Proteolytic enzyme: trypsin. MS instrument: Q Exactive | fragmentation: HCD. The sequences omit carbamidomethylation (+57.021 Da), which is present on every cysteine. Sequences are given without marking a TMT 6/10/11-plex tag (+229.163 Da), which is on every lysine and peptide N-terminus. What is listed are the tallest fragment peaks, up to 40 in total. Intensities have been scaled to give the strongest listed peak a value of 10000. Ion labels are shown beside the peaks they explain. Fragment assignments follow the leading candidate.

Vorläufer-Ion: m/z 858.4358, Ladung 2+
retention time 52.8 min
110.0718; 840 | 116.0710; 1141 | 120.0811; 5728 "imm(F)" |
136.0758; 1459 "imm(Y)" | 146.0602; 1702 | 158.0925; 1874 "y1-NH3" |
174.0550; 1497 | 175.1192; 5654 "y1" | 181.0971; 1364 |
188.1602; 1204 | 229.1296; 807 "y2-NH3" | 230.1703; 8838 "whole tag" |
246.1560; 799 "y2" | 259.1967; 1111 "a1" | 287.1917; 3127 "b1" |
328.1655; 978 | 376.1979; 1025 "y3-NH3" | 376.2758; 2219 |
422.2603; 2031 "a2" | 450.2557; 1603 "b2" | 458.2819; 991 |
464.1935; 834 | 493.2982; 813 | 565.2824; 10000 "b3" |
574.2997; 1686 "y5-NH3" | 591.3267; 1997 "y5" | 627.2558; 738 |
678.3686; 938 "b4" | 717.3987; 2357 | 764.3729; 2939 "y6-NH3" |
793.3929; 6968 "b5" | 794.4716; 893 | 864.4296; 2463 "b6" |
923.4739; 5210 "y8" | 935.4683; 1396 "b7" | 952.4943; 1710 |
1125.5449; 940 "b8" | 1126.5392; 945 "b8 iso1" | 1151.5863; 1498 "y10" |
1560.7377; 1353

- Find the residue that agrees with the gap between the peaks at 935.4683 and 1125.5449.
  The residue matching the gap of 190.0766 is tryptophan (W) with oxidation to kynurenine, residue mass 190.0742.

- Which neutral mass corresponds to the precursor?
  That works out to 1714.857 Da: (m/z − 1.00728) × 2.

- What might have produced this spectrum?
  GYDLDAAW[+3.9949]PTFAR
Probability correct: 0.90
Competing matches: none close